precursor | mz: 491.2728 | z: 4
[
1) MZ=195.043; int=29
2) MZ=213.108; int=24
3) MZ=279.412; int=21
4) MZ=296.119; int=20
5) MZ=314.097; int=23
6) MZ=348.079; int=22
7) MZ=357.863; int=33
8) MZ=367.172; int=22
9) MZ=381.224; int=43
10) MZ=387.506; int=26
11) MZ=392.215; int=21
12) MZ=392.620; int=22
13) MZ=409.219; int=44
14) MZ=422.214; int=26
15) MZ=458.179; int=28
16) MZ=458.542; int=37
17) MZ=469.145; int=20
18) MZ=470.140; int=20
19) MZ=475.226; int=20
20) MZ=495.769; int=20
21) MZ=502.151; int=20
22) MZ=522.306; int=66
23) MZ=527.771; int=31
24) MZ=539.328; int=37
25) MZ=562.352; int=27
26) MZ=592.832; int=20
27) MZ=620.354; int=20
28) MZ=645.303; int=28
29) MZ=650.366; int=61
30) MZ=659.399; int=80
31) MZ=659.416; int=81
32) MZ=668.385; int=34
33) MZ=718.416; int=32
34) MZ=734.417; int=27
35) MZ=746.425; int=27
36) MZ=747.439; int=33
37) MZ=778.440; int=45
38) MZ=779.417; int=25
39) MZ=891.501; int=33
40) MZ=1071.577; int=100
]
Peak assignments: {"y5": 562.352, "y6": 659.416, "y10": 1071.577, "y10 3+": 357.863, "y11 2+": 592.832, "b4": 409.219, "b5": 522.306, "b6": 650.366, "b8": 891.501, "y10-NH3 2+": 527.771, "a4": 381.224}
Putative peptide: GTIHLQQLPNNSPSSLKK
Reliability: 90%
PTMs: none
Calculated mass: 1961.0694 Da
Bonds covered: 7 of 17
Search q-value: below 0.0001
Stretches of unproven order: G1-H4, P9-S12, S14-K18

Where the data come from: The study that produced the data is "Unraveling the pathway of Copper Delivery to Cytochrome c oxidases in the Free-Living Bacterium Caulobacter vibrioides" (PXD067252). This one is from Caulobacter vibrioides NA1000. Sample conditions: strain: NA1000; material: whole cells. Cleavage enzyme: trypsin. Spectrometer: timsTOF Pro.